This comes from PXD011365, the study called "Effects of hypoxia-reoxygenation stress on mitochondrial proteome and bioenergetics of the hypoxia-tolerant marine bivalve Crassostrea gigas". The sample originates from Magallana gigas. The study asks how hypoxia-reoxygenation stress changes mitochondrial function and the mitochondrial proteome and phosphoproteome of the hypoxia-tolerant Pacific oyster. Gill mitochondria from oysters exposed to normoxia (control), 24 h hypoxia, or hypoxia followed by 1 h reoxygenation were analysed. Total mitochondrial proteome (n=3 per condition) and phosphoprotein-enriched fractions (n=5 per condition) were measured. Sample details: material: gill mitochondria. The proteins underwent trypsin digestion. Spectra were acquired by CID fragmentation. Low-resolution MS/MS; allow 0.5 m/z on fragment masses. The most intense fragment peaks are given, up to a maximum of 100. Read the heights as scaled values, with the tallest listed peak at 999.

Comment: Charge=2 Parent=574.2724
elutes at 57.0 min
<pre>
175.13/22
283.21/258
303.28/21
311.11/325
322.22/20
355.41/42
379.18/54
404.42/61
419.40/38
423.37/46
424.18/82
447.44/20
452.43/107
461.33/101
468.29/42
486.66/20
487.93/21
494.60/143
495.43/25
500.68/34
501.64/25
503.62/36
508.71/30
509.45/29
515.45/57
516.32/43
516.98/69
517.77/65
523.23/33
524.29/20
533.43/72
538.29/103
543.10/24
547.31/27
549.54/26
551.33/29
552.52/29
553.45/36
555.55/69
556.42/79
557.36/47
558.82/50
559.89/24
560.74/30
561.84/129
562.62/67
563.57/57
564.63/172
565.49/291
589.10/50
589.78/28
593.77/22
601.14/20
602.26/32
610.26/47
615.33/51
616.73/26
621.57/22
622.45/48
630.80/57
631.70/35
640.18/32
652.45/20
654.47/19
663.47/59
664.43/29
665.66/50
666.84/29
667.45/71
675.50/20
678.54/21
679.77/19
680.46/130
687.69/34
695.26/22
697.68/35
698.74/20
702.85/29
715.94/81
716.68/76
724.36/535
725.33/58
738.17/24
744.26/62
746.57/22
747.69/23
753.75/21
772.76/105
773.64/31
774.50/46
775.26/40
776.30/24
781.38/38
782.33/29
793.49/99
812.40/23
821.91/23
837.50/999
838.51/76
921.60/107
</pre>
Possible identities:
* FYLGEDTFR | 0.99
Elemental formula: C54H74N12O16; Theoretical neutral mass: 1146.5346 Da; Mass error: -3.8 ppm; Matched intensity: 41%; Cleavages seen: 6 of 8
Peak assignments:
837.50,y(7)
724.36,y(6)
311.11,b(2)
565.49,parent-H2O(2+)
283.21,a(2)
538.29,y(4)
424.18,b(3)
838.51,y(7)+i
610.26,b(5)
423.37,y(3)
175.13,y(1)
322.22,y(2)